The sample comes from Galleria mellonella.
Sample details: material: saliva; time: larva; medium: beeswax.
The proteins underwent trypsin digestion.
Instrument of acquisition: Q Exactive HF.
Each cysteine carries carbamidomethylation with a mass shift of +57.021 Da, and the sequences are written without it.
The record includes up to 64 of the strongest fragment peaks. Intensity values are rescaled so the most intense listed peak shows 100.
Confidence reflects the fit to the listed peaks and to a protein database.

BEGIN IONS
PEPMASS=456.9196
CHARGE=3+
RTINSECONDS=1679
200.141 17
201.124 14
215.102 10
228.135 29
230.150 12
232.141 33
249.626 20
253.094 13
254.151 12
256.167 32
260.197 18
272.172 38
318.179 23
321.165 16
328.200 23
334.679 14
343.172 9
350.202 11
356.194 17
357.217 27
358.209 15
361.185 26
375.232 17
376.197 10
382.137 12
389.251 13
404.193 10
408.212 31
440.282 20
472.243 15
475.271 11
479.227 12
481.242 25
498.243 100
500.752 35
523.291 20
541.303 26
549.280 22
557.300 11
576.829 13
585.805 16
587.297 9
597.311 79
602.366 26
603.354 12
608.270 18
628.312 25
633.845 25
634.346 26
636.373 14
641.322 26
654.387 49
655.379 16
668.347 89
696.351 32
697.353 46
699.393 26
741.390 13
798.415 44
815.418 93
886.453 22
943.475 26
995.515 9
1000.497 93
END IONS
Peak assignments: {"228.135": "int(GLG)", "232.141": "y2", "249.626": "y4++", "256.167": "b3", "318.179": "int(FAV)", "334.679": "y6++", "343.172": "y3-H2O", "361.185": "y3", "408.212": "y7++", "472.243": "y9++", "498.243": "y4", "500.752": "y10++", "557.300": "y11++", "585.805": "y12++", "597.311": "y5", "668.347": "y6", "815.418": "y7", "886.453": "y8", "943.475": "y9", "1000.497": "y10"}
Peptide matches:
- VVGLGGAFAVHEGR (confidence 0.99)
PTMs: none
Precursor error: +4.4 ppm
Intensity explained: 48%
Bond coverage: 11 of 13
Source protein: Ester hydrolase C11orf54 homolog (LOC113515733, A0ABM3MNE4)
Species: Galleria mellonella
Observed mass: 1367.737 Da